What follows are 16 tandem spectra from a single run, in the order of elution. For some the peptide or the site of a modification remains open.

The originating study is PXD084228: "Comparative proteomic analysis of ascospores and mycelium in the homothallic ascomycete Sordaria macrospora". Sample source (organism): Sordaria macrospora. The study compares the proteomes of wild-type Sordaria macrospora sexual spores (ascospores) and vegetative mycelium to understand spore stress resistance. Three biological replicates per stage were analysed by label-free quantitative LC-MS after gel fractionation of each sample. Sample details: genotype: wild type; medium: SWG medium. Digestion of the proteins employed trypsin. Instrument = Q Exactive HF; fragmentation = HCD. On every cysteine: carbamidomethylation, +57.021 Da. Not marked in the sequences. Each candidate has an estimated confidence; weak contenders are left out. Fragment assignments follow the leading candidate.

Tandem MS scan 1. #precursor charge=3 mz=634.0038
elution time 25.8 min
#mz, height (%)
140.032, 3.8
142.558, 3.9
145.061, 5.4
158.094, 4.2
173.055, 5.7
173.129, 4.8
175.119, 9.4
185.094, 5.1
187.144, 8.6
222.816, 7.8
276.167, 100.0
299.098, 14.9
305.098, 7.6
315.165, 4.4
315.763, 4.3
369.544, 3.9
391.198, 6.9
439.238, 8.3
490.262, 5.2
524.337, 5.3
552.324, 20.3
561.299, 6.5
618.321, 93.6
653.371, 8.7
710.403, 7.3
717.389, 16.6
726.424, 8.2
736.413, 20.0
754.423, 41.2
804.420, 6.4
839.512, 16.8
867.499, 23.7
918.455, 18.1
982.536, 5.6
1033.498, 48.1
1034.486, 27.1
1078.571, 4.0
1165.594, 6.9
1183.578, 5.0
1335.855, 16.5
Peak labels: 175.12 [y1]; 276.17 [y2]; 391.20 [y3]; 490.26 [y4]; 561.30 [y5]; 618.32 [y6]; 717.39 [y7]; 804.42 [y8]; 918.46 [y10]; 1033.50 [y11]; 439.24 [b4]; 552.32 [b5]; 653.37 [b6]; 754.42 [b7]; 867.50 [b8]; 982.54 [b9]; 158.09 [y1-NH3]; 736.41 [b7-H2O]; 1078.57 [b11-H2O]; 1165.59 [b12-H2O]; 726.42 [a7]; 839.51 [a8]; 145.06 [int GS]; 173.06 [int N(+0.98)G]; 315.17 [int SVGA]
Peptide candidates:
1. RPQGITTIN(+0.98)GGSVGAVDTR 0.90
PTMs: deamidation on N9; Monoisotopic mass: 1898.9810 Da; Error: +4.5 ppm; Backbone bonds with an ion: 14 of 18; From protein: Zn(2)-C6 fungal-type domain-containing protein (SMACR_09436, A0A8S8ZFT0); Protein's organism: Sordaria macrospora

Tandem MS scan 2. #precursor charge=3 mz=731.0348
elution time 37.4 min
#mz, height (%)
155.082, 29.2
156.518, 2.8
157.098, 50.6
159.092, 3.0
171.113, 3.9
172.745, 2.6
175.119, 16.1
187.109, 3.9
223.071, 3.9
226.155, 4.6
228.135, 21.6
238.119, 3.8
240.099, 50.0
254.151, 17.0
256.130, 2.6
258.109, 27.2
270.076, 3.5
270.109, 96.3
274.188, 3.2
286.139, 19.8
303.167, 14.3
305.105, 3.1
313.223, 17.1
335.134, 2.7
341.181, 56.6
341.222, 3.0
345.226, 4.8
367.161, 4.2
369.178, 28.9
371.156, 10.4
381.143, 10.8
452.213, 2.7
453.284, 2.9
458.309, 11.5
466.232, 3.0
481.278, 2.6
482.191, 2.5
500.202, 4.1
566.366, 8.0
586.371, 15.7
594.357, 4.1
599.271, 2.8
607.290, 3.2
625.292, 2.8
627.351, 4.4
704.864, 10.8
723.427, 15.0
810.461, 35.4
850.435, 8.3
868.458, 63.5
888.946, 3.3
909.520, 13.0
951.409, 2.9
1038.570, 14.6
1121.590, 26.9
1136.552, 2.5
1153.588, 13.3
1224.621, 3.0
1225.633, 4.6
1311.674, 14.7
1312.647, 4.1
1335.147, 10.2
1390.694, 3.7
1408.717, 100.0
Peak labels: 175.12 [y1]; 274.19 [y2]; 345.23 [y3]; 458.31 [y4]; 586.37 [y5]; 723.43 [y6]; 810.46 [y7]; 909.52 [y8]; 1038.57 [y9]; 1153.59 [y10]; 1224.62 [y11]; 1311.67 [y12]; 1408.72 [y13]; 704.86 [y13²⁺]; 888.95 [y17²⁺]; 157.10 [b2]; 286.14 [b3]; 1390.69 [y13-H2O]; 238.12 [int PSA-H2O]; 256.13 [int PSA]; 270.11 [int PGD]; 369.18 [int PGDV]; 371.16 [int PSAD]; 466.23 [int PGDVP]; 500.20 [int PSADE]; 599.27 [int PSADEV]; 1225.63 [y11 M+1]
Peptide candidates:
1. GVEQPGDVPSADEVSHQLAVR with an M+1 precursor 0.98
PTMs: none; Monoisotopic mass: 2189.0713 Da; Backbone bonds with an ion: 16 of 20; From protein: Uncharacterized protein (SMACR_08088, A0A8S8ZSH8); Protein's organism: Sordaria macrospora

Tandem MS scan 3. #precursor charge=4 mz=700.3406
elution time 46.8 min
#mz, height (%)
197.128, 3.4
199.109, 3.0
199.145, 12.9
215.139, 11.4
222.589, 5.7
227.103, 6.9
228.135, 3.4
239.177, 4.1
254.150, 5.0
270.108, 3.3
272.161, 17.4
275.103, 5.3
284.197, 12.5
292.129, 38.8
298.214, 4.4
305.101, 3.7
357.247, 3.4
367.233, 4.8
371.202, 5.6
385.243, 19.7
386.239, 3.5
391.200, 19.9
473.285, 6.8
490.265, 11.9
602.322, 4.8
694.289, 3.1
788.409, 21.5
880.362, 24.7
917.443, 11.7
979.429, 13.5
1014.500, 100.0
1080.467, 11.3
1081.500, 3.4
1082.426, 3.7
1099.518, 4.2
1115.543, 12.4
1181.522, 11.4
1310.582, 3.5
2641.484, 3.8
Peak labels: 371.20 [y3]; 694.29 [y5]; 880.36 [y7]; 979.43 [y8]; 1080.47 [y9]; 1181.52 [y10]; 292.13 [b2]; 391.20 [b3]; 490.27 [b4]; 275.10 [b2-NH3]; 298.21 [int VVV]
Peptide candidates:
1. YQVVVLTN(+0.98)QNTDLQTTVGEYCHSK 0.25
2. YQVVVLTNQN(+0.98)TDLQTTVGEYCHSK 0.25
3. YQVVVLTNQNTDLQ(+0.98)TTVGEYCHSK 0.20
4. YQVVVLTNQNTDLQTTVGEYCHSK with an M+1 precursor 0.15
5. another sequence or form 0.15

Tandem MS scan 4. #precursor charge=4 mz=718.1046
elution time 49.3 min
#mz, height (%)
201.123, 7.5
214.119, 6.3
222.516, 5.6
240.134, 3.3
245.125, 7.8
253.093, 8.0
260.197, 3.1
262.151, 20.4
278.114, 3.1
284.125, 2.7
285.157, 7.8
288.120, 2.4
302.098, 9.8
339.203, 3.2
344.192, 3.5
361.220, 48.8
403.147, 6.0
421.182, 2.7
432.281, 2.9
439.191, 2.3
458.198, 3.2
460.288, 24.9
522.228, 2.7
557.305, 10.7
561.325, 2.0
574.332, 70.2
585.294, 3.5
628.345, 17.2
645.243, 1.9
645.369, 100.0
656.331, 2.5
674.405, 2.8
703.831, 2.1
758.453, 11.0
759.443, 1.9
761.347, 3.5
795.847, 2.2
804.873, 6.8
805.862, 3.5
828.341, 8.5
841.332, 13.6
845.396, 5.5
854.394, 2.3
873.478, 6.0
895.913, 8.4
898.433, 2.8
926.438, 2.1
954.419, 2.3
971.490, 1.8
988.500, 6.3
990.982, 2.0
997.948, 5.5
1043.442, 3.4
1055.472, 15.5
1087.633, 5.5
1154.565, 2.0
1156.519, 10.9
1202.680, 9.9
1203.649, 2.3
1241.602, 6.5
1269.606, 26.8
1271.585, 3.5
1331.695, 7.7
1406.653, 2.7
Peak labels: 262.15 [y2]; 361.22 [y3]; 460.29 [y4]; 574.33 [y5]; 645.37 [y6]; 758.45 [y7]; 873.48 [y8]; 988.50 [y9]; 302.10 [b3]; 458.20 [b4]; 828.34 [b8]; 1043.44 [b10]; 522.23 [b10²⁺]; 1156.52 [b11]; 1269.61 [b12]; 1406.65 [b13]; 703.83 [b13²⁺]; 761.35 [b14²⁺]; 804.87 [b15²⁺]; 854.39 [b16²⁺]; 997.95 [b19²⁺]; 1055.47 [b20²⁺]; 898.43 [b26³⁺]; 245.13 [y2-NH3]; 344.19 [y3-NH3]; 557.31 [y5-NH3]; 628.35 [y6-NH3]; 971.49 [y9-NH3]; 795.85 [b15-H2O²⁺]; 845.40 [b16-H2O²⁺]; 895.91 [b17-H2O²⁺]; 201.12 [int VT]; 214.12 [int NV]; 253.09 [int HD]; 285.16 [int ANV]; 288.12 [int TAD]; 403.15 [int TADD]; 439.19 [int HDSV]
Peptide candidates:
1. DGERPTGDNTLIHDSVTADDIANVVSR with an M+2 precursor 0.99
PTMs: none; Monoisotopic mass: 2866.3693 Da; Backbone bonds with an ion: 19 of 26; From protein: Clp ATPase C-terminal domain-containing protein (SMACR_05731, A0A8S8ZH05); Protein's organism: Sordaria macrospora

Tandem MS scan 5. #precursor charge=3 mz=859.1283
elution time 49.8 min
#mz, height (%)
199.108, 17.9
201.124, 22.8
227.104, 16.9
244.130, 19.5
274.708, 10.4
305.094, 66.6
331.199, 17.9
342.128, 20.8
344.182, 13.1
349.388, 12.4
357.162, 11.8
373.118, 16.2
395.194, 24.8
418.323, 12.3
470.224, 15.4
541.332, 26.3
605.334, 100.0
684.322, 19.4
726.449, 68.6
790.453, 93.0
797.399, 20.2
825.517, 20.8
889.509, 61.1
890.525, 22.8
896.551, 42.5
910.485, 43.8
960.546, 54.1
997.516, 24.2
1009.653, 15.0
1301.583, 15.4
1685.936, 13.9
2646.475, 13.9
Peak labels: 395.19 [y3]; 605.33 [y5]; 790.45 [y7]; 889.51 [y8]; 960.55 [y9]; 201.12 [b2]; 997.52 [b9]; 331.20 [y3-CH4SO]; 541.33 [y5-CH4SO]; 726.45 [y7-CH4SO]; 825.52 [y8-CH4SO]; 896.55 [y9-CH4SO]; 342.13 [int PED]; 344.18 [int TEL]; 470.22 [int PEDK]; 684.32 [int PEDKVD]
Peptide candidates:
1. LSPEDKVDILCTELAVGKPITM(+15.99)K with an M+2 precursor 0.90
PTMs: oxidation on M22; Monoisotopic mass: 2572.3492 Da; Backbone bonds with an ion: 7 of 22; From protein: Aconitate hydratase, mitochondrial (SMACR_03518, A0A8S9A201); Protein's organism: Sordaria macrospora

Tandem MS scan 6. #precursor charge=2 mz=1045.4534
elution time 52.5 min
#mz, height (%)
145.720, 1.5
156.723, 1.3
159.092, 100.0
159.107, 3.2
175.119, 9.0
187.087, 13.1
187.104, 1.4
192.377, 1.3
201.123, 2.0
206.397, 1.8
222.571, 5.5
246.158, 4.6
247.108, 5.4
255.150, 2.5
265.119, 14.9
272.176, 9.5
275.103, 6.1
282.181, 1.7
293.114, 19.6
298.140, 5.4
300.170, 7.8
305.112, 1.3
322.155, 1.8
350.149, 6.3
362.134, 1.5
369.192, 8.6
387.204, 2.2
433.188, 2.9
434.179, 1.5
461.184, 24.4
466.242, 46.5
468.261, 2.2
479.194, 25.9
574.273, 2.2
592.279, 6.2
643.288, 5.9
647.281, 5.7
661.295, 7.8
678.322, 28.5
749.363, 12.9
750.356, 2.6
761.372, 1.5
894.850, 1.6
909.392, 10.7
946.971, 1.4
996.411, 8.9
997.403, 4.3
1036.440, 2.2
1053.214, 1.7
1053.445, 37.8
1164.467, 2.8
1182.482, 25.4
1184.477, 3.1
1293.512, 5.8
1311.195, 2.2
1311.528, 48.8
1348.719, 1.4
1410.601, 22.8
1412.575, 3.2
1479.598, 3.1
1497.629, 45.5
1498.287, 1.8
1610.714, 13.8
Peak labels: 175.12 [y1]; 246.16 [y2]; 466.24 [y4]; 678.32 [y6]; 749.36 [y7]; 909.39 [y8]; 1053.45 [y10]; 1182.48 [y11]; 1311.53 [y12]; 1410.60 [y13]; 1497.63 [y14]; 1610.71 [y15]; 293.11 [b2]; 479.19 [b3]; 592.28 [b4]; 1164.47 [y11-H2O]; 1293.51 [y12-H2O]; 275.10 [b2-H2O]; 461.18 [b3-H2O]; 574.27 [b4-H2O]; 661.30 [b5-H2O]; 265.12 [a2]; 1036.44 [prec-NH3²⁺]; 201.12 [int LS]; 272.18 [int WL-CO]; 300.17 [int WL]; 322.16 [int YW-CO]; 350.15 [int YW]; 369.19 [int WLS-H2O]; 387.20 [int WLS]; 159.09 [imm. W]
Peptide candidates:
1. EYWLSVEEGSCAPDGYAR with an M+1 precursor 0.99
PTMs: only the fixed ones; Monoisotopic mass: 2087.8895 Da; Backbone bonds with an ion: 13 of 17; From protein: laccase (SMACR_03641, A0A8S8ZFG7); Protein's organism: Sordaria macrospora

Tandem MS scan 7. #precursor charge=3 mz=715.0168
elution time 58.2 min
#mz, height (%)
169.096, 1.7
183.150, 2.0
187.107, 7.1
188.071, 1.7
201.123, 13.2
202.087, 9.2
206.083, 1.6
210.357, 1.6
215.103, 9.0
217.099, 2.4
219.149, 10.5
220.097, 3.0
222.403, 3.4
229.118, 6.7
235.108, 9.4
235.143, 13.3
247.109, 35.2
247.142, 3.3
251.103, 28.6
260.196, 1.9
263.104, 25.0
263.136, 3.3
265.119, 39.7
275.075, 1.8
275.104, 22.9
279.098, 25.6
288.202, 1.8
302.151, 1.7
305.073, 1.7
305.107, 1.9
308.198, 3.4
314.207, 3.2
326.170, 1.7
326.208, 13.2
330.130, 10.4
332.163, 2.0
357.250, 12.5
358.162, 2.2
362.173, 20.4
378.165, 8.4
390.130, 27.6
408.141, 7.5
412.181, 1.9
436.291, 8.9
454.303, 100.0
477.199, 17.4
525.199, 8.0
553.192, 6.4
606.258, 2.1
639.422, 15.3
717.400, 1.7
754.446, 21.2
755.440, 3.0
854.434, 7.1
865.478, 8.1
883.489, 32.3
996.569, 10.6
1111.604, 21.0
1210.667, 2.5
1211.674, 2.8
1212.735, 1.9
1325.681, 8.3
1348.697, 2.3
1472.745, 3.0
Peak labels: 260.20 [y2]; 357.25 [y3]; 454.30 [y4]; 639.42 [y6]; 754.45 [y7]; 883.49 [y8]; 996.57 [y9]; 1111.60 [y10]; 1210.67 [y11]; 1325.68 [y12]; 1472.75 [y13]; 408.14 [b3]; 436.29 [y4-H2O]; 865.48 [y8-H2O]; 275.10 [b2-H2O]; 390.13 [b3-H2O]; 553.19 [b4-H2O]; 265.12 [a2]; 187.11 [int DV-CO]; 201.12 [int DI-CO]; 215.10 [int DV]; 229.12 [int DI]; 235.11 [int FD-CO]; 251.10 [int YD-CO]; 263.10 [int FD]; 279.10 [int YD]; 308.20 [int PPL]; 330.13 [int DVD]; 358.16 [int DIE]; 362.17 [int VFD]; 378.17 [int DYV]; 477.20 [int FDVD]; 1211.67 [y11 M+1]
Peptide candidates:
1. EYDYVFDVDIEDGKPPLK with an M+1 precursor 0.99
PTMs: none; Monoisotopic mass: 2141.0205 Da; Backbone bonds with an ion: 12 of 17; From protein: Uncharacterized protein (SMACR_01567, A0A8S9A1I9); Protein's organism: Sordaria macrospora

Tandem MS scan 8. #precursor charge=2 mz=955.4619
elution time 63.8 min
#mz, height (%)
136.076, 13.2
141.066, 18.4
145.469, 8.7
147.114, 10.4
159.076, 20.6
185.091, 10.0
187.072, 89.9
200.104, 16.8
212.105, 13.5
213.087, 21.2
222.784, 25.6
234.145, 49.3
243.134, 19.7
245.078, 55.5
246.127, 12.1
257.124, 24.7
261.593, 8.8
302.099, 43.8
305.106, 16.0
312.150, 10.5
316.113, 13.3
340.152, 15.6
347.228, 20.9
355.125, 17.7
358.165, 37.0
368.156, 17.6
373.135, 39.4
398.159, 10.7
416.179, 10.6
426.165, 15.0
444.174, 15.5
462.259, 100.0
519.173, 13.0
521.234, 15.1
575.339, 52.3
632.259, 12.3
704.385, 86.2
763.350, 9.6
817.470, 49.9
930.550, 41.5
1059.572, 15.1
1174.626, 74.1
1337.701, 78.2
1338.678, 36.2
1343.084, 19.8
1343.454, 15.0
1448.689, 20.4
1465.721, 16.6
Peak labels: 147.11 [y1]; 234.15 [y2]; 347.23 [y3]; 462.26 [y4]; 575.34 [y5]; 704.39 [y6]; 817.47 [y7]; 930.55 [y8]; 1059.57 [y9]; 1174.63 [y10]; 1337.70 [y11]; 1465.72 [y12]; 187.07 [b2]; 316.11 [b3]; 373.14 [b4]; 444.17 [b5]; 1448.69 [y12-NH3]; 355.13 [b4-H2O]; 426.17 [b5-H2O]; 159.08 [a2]; 416.18 [a5]; 200.10 [int AQ]; 243.13 [int EL]; 245.08 [int DE]; 257.12 [int GAQ]; 302.10 [int DEG]; 136.08 [imm. Y]
Peptide candidates:
1. ADEGAQYDELIEIDLSK with an M+1 precursor 0.99
PTMs: none; Monoisotopic mass: 1907.9000 Da; Backbone bonds with an ion: 15 of 16; From protein: Aconitate hydratase, mitochondrial (SMACR_05601, A0A8S8ZDA9); Protein's organism: Sordaria macrospora

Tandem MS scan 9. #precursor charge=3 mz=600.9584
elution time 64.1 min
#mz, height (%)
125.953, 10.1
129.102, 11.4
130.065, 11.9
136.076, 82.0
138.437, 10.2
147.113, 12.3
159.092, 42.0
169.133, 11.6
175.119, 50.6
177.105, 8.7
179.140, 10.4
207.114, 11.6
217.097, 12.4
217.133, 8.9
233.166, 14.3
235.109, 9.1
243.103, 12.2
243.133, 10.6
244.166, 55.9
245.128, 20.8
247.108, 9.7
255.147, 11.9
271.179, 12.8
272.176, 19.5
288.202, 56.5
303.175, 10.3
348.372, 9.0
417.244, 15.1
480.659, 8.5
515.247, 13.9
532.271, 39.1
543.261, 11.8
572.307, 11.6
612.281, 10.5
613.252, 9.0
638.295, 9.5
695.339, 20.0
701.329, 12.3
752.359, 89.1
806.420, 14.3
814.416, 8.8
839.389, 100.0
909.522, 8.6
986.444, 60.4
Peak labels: 175.12 [y1]; 288.20 [y2]; 417.24 [y3]; 532.27 [y4]; 695.34 [y5]; 752.36 [y6]; 839.39 [y7]; 986.44 [y8]; 543.26 [b4]; 701.33 [b6]; 814.42 [b7]; 271.18 [y2-NH3]; 515.25 [y4-NH3]; 612.28 [b5-H2O]; 613.25 [b5-NH3]; 272.18 [a2]; 207.11 [int FS-CO]; 217.10 [int FS-H2O]; 235.11 [int FS]; 243.13 [int LE]; 136.08 [imm. Y]; 159.09 [imm. W]
Peptide candidates:
1. WLENSAIFSGYDEIR with an M+1 precursor 0.99
PTMs: none; Monoisotopic mass: 1798.8526 Da; Backbone bonds with an ion: 10 of 14; From protein: Importin N-terminal domain-containing protein (SMACR_04697, A0A8S8ZN91); Protein's organism: Sordaria macrospora

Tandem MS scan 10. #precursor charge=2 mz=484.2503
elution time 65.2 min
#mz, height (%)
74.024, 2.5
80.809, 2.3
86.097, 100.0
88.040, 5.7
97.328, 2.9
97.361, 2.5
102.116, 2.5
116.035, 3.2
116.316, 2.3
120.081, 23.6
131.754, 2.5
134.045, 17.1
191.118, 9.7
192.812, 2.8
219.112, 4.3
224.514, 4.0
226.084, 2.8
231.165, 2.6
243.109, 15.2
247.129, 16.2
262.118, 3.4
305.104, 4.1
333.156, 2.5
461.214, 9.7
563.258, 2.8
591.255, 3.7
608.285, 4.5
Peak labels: 134.05 [y1]; 247.13 [y2]; 219.11 [b2]; 333.16 [b3]; 461.21 [b4]; 608.29 [b5]; 116.04 [y1-H2O]; 591.26 [b5-NH3]; 191.12 [a2]; 243.11 [int NQ]; 262.12 [int FN]; 86.10 [imm. L/I]; 88.04 [imm. D]; 120.08 [imm. F]
Peptide candidates:
1. AFNQFILD 0.99
PTMs: none; Monoisotopic mass: 966.4811 Da; Error: +5.1 ppm; Backbone bonds with an ion: 6 of 7; From protein: Elongation factor 2 (SMACR_00852, A0A8S9A7J5); Protein's organism: Sordaria macrospora

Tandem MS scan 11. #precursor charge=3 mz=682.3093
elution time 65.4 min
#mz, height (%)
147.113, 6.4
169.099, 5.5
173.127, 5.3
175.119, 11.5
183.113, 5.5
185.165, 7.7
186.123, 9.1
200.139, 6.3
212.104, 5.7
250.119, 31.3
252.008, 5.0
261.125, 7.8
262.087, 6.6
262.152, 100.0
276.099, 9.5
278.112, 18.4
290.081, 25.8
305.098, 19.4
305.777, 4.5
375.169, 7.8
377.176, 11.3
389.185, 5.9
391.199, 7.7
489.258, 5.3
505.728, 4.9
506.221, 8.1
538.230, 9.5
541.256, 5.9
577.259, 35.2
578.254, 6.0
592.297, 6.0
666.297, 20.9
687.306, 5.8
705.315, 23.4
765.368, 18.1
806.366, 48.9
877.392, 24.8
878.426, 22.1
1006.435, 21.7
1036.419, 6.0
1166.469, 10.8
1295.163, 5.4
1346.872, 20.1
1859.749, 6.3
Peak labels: 175.12 [y1]; 262.15 [y2]; 377.18 [y3]; 506.22 [y4]; 577.26 [y5]; 705.32 [y6]; 806.37 [y7]; 877.39 [y8]; 1006.44 [y9]; 1166.47 [y10]; 278.11 [b2]; 391.20 [b3]; 538.23 [b4]; 666.30 [b5]; 765.37 [b6]; 687.31 [y6-H2O]; 250.12 [a2]; 261.13 [int IM(+15.99)]; 262.09 [int CE-CO]; 276.10 [int M(+15.99)Q]; 290.08 [int CE]; 375.17 [int M(+15.99)QV]; 389.19 [int IM(+15.99)Q]
Peptide candidates:
1. NYIM(+15.99)QVICEATQAEDSR with an M+1 precursor 0.99
PTMs: oxidation on M4; Monoisotopic mass: 2042.9037 Da; Backbone bonds with an ion: 15 of 16; From protein: Importin-95 (SMACR_05454, A0A8S8ZI08); Protein's organism: Sordaria macrospora

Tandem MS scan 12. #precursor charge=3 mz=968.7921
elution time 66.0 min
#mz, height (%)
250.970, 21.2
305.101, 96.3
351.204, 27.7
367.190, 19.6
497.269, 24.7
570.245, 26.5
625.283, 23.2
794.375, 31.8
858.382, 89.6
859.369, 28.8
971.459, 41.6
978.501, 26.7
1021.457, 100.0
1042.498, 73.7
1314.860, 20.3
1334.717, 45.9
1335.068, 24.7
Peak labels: 858.38 [y7]; 971.46 [y8]; 1042.50 [y9]; 1021.46 [b10]; 794.38 [y7-CH4SO]; 978.50 [y9-CH4SO]; 570.25 [b6-NH3]; 497.27 [int PGITQ]
Peptide candidates:
1. QSGSNIYDGVPGITQCAIAIGQSM(+15.99)TYR with an M+1 precursor 0.35
2. QSGSNIYDGVPGITQ(+0.98)CAIAIGQSM(+15.99)TYR 0.15
3. another sequence or form 0.50

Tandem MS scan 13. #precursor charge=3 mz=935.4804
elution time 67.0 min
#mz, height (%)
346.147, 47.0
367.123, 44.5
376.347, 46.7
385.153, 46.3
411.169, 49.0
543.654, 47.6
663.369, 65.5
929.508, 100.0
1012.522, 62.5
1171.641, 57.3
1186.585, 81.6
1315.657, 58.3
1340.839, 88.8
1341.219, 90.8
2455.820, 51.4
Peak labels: 663.37 [y7]; 1012.52 [y10]; 1186.59 [y12]; 1315.66 [y13]; 929.51 [b10]
Peptide candidates:
1. APGSFGSVIIPM(+15.99)TTLESSYSVSTASGIK with an M+1 precursor 0.60
2. another sequence or form 0.40

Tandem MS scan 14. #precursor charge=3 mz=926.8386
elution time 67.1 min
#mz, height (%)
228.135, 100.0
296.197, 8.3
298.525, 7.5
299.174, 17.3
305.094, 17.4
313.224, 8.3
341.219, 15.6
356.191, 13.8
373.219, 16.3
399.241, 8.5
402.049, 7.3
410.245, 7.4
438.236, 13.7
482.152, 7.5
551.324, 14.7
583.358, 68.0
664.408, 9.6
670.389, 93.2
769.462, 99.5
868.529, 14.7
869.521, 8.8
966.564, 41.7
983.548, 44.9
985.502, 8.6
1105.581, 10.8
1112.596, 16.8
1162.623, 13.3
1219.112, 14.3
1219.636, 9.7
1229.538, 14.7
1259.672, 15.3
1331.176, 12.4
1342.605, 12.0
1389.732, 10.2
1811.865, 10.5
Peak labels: 373.22 [y3]; 583.36 [y5]; 670.39 [y6]; 769.46 [y7]; 868.53 [y8]; 983.55 [y9]; 1112.60 [y10]; 1259.67 [y11]; 1105.58 [y20²⁺]; 228.14 [b3]; 341.22 [b4]; 356.19 [y3-NH3]; 438.24 [b5-NH3]; 551.32 [b6-NH3]; 664.41 [b7-NH3]; 313.22 [a4]; 299.17 [int ALN]
Peptide candidates:
1. GVALNLIERPPASAEFEDVVSPLPTR with an M+1 precursor 0.85
2. GVALN(+0.98)LIERPPASAEFEDVVSPLPTR 0.05
PTMs: none; Monoisotopic mass: 2776.4759 Da; Backbone bonds with an ion: 11 of 25; From protein: Protein SSH4 (SMACR_08383, A0A8S8ZRV3); Protein's organism: Sordaria macrospora

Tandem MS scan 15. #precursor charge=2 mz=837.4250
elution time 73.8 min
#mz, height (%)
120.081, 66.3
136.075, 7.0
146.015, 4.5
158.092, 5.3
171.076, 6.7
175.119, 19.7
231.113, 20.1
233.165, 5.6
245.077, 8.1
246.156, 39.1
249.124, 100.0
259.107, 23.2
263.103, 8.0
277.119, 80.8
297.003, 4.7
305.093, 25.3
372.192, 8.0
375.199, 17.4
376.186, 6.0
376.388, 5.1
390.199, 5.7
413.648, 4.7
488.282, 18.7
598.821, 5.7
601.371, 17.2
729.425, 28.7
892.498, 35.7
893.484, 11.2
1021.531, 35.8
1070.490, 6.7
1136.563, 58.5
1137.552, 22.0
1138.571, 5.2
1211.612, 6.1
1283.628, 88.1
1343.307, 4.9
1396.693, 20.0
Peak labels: 175.12 [y1]; 246.16 [y2]; 375.20 [y3]; 488.28 [y4]; 601.37 [y5]; 729.43 [y6]; 892.50 [y7]; 1021.53 [y8]; 1136.56 [y9]; 1283.63 [y10]; 277.12 [b2]; 390.20 [b3]; 158.09 [y1-NH3]; 259.11 [b2-H2O]; 372.19 [b3-H2O]; 249.12 [a2]; 245.08 [int DE]; 263.10 [int FD]; 376.19 [int IFD]; 120.08 [imm. F]; 136.08 [imm. Y]
Peptide candidates:
1. EFIFDEYQILEAR with an M+1 precursor 0.99
PTMs: none; Monoisotopic mass: 1671.8144 Da; Backbone bonds with an ion: 11 of 12; From protein: Uncharacterized protein (SMACR_02229, A0A8S8ZSZ6); Protein's organism: Sordaria macrospora

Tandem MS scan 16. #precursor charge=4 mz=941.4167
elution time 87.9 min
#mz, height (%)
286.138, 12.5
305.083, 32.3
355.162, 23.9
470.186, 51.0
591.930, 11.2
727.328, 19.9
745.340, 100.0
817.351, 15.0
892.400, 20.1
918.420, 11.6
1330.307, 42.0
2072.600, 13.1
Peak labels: 745.34 [y7]; 892.40 [y8]; 286.14 [b3]; 817.35 [b8]; 727.33 [y7-H2O]; 355.16 [int PQE]; 470.19 [int PQED]
Peptide candidates:
1. ADVTDSDLTQFNDICQTWSDSLGTQAFPQEDSGI with an M+1 precursor 0.40
2. ADVTDSDLTQFN(+0.98)DICQTWSDSLGTQAFPQEDSGI 0.10
3. another sequence or form 0.50